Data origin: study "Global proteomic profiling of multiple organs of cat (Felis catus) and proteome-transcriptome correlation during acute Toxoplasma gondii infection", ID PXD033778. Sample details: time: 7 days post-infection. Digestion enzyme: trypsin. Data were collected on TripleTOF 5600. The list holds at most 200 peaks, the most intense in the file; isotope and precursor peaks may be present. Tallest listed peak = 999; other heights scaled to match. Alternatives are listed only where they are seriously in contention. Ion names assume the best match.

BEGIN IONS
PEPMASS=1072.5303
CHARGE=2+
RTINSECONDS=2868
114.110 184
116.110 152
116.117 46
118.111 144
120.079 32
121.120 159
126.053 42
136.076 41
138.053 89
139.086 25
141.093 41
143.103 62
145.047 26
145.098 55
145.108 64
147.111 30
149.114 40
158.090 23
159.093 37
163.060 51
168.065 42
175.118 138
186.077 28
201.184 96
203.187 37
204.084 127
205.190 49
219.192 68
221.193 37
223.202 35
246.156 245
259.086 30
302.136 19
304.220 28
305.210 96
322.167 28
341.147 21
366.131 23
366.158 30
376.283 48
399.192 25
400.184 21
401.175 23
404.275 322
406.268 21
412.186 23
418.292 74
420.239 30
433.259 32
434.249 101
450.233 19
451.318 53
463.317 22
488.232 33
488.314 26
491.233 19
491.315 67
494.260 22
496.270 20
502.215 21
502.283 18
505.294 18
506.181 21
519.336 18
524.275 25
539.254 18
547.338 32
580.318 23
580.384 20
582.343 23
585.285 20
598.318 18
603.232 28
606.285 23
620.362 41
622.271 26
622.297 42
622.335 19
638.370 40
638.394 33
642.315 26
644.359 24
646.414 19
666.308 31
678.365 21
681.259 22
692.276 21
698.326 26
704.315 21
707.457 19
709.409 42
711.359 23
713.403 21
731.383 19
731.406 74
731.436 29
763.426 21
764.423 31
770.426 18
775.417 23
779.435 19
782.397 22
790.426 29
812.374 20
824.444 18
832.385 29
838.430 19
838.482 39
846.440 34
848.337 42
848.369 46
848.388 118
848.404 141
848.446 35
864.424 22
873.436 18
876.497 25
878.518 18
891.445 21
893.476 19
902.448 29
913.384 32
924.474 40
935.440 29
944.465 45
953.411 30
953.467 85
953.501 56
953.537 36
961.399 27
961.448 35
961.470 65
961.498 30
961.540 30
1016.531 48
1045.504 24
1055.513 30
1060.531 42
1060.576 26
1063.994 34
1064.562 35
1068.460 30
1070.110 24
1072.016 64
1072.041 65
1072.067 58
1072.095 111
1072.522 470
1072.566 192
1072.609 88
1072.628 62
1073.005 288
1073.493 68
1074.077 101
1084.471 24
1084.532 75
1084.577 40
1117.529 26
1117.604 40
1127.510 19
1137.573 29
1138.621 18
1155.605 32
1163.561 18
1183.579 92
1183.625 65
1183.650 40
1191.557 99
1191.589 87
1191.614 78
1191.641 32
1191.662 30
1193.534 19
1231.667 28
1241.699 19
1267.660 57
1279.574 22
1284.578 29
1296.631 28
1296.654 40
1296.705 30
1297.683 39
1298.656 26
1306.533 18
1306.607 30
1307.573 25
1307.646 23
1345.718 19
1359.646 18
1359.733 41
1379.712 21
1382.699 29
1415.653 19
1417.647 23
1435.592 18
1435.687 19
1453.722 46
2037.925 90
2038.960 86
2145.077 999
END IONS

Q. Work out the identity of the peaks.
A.
- reporter, 114.110
- reporter, 116.110
- reporter, 116.117
- reporter, 118.111
- reporter, 121.120
- y1-17, 158.090
- y1, 175.118
- y2, 246.156
- whole tag, 305.210
- int(PEN), 341.147
- a1, 376.283
- b1, 404.275
- a2, 463.317
- y4-17, 491.233
- b2, 491.315
- b3-18, 620.362
- y5, 622.297
- b3, 638.370
- b4, 709.409
- y7, 848.388
- y8-17, 944.465
- b6, 953.501
- y8, 961.470
- y9, 1060.531
- b7, 1084.532
- a8, 1155.605
- b8, 1183.579
- y10, 1191.589
- b9, 1296.705
- y11, 1306.607
- y12-18, 1417.647

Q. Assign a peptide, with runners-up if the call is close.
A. [+304.2054]-VSFAEDMVLPENFDAR
How sure: 0.99

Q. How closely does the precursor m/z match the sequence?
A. Error in ppm: -4.8 (calculated m/z 1072.5354).

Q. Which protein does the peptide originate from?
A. Cathepsin B (CTSB, A0ABI7WT34), residues 72 to 87.

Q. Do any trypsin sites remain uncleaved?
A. Zero missed sites.

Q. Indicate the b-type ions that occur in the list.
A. b1, b2, b3, b4, b6, b7, b8 and b9.